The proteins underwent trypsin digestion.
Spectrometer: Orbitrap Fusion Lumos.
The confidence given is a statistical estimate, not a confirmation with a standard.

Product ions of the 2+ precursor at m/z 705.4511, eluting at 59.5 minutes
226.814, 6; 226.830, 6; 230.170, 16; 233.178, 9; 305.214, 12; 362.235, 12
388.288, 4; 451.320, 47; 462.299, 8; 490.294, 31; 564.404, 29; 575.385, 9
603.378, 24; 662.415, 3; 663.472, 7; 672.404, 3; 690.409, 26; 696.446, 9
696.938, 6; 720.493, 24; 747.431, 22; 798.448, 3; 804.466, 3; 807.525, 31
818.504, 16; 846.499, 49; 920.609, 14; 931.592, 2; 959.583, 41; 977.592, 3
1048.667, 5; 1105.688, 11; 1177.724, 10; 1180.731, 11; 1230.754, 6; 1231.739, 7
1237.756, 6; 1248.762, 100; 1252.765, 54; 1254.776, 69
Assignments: 451.320 [y1 +K[TMTpro]], 564.404 [y2 +I], 663.472 [y3 +V], 720.493 [y4 +G], 807.525 [y5 +S], 920.609 [y6 +L], 1048.667 [y7 +Q], 362.235 [b1 +[TMTpro]-G], 490.294 [b2 +Q], 603.378 [b3 +L], 690.409 [b4 +S], 747.431 [b5 +G], 846.499 [b6 +V], 959.583 [b7 +I], 672.404 [b4-H2O], 462.299 [a2], 575.385 [a3], 662.415 [a4], 818.504 [a6], 931.592 [a7], 696.446 [precursor-H2O 2+], 696.938 [precursor-NH3 2+], 305.214 [intact tag]
Sequences that fit:
#1 [TMTpro]-GQLSGVIK[TMTpro]: very strong, 99%
Chemical formula: C51[13C]14H114N12[15N]4O17 | Error: -1.6 ppm | Cleavages seen: 7 of 7 | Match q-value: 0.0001 | Neutral mass: 1408.888 Da